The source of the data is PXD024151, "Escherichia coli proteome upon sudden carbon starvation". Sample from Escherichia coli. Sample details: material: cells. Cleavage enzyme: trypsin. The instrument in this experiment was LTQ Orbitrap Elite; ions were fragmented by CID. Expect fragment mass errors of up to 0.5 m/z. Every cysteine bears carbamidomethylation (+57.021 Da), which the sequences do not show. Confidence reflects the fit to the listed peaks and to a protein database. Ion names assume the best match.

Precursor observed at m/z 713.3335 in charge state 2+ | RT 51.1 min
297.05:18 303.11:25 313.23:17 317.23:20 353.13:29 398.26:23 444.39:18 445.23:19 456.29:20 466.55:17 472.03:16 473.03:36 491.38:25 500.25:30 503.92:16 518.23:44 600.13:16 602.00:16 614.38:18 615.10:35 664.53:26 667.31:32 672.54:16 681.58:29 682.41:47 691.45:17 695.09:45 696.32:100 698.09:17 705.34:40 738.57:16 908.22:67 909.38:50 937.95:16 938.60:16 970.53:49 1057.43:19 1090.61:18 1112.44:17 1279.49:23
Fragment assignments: 908.22 y7, 1112.44 y9, 518.23 b5, 615.10 b6, 1279.49 b11, 353.13 b4-H2O, 500.25 b5-H2O, 909.38 y7 isotope
Ranked matches:
1. EALGFPM(ox)CNKDK [0.99]
Mods: oxidation on M7 | Molecular formula: C60H96N16O20S2 | Calculated monoisotopic mass: 1424.6428 Da | Precursor error: +6.7 ppm | Share of listed intensity explained: 26% | Bond coverage: 4 of 11 | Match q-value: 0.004 | Organism: Escherichia coli | Neutral mass: 1424.652 Da | Residues the ladder does not order: E1-L3, G4-F5, M7-D11